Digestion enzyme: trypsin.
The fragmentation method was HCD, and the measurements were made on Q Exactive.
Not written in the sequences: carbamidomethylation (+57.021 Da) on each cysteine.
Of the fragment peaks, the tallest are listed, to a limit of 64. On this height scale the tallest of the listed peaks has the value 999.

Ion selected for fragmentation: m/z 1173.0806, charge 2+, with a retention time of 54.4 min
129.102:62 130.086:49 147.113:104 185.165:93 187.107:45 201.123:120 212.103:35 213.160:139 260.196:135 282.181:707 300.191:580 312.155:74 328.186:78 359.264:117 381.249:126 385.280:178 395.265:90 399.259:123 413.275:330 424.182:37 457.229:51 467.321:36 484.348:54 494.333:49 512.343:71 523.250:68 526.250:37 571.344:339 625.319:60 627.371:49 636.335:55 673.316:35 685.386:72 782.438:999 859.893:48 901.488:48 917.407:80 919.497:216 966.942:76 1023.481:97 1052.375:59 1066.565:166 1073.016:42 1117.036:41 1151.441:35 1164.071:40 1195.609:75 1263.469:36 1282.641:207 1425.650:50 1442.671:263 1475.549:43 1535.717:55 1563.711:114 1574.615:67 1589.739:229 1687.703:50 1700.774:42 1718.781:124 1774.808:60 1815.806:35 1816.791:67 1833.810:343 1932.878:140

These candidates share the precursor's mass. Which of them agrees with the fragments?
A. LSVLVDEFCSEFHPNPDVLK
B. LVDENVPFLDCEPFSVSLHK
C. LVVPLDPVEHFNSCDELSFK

A: LSVLVDEFCSEFHPNPDVLK.

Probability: 99%
Ion assignments: y1-H2O = 129.102, y1-NH3 = 130.086, y1 = 147.113, int VL-CO = 185.165, int SV = 187.107, b2 = 201.123, int PN = 212.103, int VL = 213.160, y2 = 260.196, b3-H2O = 282.181, b3 = 300.191, int PDV = 312.155, int LVD = 328.186, y3 = 359.264, a4 = 385.280, b4-H2O = 395.265, int SVLV = 399.259, b4 = 413.275, int PNPD = 424.182, int LVDE = 457.229, a5 = 484.348, b5-H2O = 494.333, b5 = 512.343, int PNPDV = 523.250, y5 = 571.344, b6 = 627.371, int PNPDVL = 636.335, y6 = 685.386, y7 = 782.438, y14++ = 859.893, y8-H2O = 901.488, y15++ = 917.407, y8 = 919.497, y16++ = 966.942, y17++ = 1023.481, y9 = 1066.565, y18++ = 1073.016, precursor-H2O++ = 1164.071, y10 = 1195.609, y11 = 1282.641, y12-NH3 = 1425.650, y12 = 1442.671, a13 = 1535.717, b13 = 1563.711, y13 = 1589.739, y14-H2O = 1700.774, y14 = 1718.781, b15 = 1774.808, y15-H2O = 1815.806, y15-NH3 = 1816.791, y15 = 1833.810, y16 = 1932.878